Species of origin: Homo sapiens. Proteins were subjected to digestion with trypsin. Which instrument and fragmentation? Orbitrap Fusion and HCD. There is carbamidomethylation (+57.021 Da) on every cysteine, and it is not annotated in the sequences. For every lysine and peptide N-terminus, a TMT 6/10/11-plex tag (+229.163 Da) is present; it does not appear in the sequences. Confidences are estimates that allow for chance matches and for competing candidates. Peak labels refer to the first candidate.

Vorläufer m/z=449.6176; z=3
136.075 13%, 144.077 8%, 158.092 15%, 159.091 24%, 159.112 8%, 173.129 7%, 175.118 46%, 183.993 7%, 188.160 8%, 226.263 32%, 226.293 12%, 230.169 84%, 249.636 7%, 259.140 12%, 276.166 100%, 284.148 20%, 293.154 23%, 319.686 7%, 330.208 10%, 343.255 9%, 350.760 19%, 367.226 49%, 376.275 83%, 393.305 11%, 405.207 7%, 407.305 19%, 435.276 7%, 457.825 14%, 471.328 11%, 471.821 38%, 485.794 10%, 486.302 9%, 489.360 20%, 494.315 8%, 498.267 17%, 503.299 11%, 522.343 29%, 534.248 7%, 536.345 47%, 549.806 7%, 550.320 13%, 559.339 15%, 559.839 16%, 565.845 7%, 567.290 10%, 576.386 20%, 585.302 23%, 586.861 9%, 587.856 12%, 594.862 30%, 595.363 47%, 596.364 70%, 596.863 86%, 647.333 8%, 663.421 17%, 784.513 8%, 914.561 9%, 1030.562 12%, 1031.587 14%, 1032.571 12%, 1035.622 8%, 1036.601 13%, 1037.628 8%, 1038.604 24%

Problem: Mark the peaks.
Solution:
175.118	y1
276.166	y2
405.207	y3
534.248	y4
647.333	y5
343.255	b1
350.760	b2++
407.305	b3++
471.821	b4++
536.345	b5++
586.861	b6++
158.092	y1-NH3
259.140	y2-NH3
230.169	whole tag

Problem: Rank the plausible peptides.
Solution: LKLEETR 99%

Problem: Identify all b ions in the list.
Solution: b1, b2, b3, b4, b5 and b6.